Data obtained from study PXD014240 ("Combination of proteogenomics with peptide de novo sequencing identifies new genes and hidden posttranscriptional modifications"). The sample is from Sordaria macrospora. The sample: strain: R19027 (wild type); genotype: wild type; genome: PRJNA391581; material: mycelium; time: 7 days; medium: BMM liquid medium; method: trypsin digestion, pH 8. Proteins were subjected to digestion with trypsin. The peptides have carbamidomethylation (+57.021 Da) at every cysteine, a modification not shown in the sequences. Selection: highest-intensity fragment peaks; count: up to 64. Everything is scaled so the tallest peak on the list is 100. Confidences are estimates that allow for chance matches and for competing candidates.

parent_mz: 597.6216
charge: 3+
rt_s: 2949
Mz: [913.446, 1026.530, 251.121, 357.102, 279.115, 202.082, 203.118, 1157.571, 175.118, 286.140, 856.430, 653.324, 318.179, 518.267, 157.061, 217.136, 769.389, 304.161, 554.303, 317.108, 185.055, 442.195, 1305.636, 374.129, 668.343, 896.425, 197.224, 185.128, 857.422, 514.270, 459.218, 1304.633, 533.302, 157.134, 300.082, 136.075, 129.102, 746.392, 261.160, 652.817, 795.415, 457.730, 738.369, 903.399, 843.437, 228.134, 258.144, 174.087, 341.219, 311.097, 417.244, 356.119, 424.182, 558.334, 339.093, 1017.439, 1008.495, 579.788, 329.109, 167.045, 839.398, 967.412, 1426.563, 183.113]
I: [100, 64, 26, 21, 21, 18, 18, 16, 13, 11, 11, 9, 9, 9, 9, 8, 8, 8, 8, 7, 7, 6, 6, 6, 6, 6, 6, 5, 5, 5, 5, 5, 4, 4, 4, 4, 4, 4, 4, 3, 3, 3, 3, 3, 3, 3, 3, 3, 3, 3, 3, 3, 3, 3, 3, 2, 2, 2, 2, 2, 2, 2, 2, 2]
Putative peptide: SNDGIFMIGSTNHLER
Match probability: 99%
Mods: none | Chemical formula: C75H119N23O26S | Calculated mass: 1789.8417 Da | Precursor error: +0.7 ppm | Bonds covered: 14 of 15 | Source protein: ATPase AAA-type core domain-containing protein (SMACR_07897, A0A8S8ZKF0) | Protein's organism: Sordaria macrospora | Precursor neutral mass: 1789.843 Da | Order not shown by the fragments: S1-N2
Marked peaks: 174.09 a2, 175.12 y1, 185.06 b2-NH3, 202.08 b2, 251.12 int. FM-CO, 258.14 int. IGS, 261.16 int. IF, 279.12 int. FM, 286.14 int. DGI, 300.08 b3-NH3, 304.16 y2, 317.11 b3, 318.18 int. GIF, 356.12 b4-H2O, 357.10 b4-NH3, 374.13 b4, 417.24 y3, 554.30 y4, 652.82 y11++, 668.34 y5, 769.39 y6, 839.40 y7-NH3, 856.43 y7, 896.43 y8-NH3, 913.45 y8, 1026.53 y9, 1157.57 y10, 1304.63 y11, 1305.64 y11 13C